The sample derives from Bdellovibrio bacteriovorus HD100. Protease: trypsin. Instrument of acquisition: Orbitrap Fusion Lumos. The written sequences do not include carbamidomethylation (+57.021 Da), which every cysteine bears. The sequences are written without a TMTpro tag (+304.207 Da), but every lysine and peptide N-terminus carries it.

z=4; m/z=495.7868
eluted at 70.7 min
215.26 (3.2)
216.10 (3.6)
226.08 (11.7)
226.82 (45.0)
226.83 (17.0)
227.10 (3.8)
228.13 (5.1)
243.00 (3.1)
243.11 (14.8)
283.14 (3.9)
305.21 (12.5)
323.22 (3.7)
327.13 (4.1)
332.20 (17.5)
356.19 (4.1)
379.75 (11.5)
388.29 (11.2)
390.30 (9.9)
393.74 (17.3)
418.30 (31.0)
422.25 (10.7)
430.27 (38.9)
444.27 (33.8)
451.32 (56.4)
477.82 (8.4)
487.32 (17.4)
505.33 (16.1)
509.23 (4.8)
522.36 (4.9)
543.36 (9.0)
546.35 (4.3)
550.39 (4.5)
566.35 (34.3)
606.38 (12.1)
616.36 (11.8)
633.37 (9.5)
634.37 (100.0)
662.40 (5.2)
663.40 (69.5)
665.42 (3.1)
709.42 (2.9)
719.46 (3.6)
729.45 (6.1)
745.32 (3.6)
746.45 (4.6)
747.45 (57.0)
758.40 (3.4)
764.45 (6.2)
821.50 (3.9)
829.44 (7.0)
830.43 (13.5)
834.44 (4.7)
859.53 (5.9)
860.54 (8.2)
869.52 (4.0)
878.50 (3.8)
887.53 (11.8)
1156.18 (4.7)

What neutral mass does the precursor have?
Neutral mass = 4 × (m/z − 1.00728) = 1979.118 Da.

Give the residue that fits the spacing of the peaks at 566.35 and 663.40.
A residue mass of 97.05, that of proline (P), matches the observed gap of 97.05.

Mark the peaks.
[(451.32, "y1"), (566.35, "y2"), (663.40, "y3"), (332.20, "y3 2+"), (764.45, "y4"), (878.50, "y5"), (418.30, "b1"), (505.33, "b2"), (634.37, "b3"), (747.45, "b4"), (860.54, "b5"), (487.32, "b2-H2O"), (616.36, "b3-H2O"), (729.45, "b4-H2O"), (390.30, "a1"), (606.38, "a3"), (719.46, "a4"), (216.10, "NT internal"), (228.13, "LN internal"), (243.11, "NQ internal"), (356.19, "LNQ internal"), (305.21, "intact tag")]

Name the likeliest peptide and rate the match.
* ISEILNQNTPDK (0.99)

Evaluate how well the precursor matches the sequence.
The expected m/z is 495.7869, making the error -0.2 ppm.

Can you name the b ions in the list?
b1, b2, b3, b4 and b5.

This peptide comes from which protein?
Protein phosphatase (Bd0397, Q6MQR3), residues 216 to 227.

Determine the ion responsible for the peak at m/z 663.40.
m/z: 663.40 | Ion: y3 | Description: the last 3 residues (PDK), charge 1+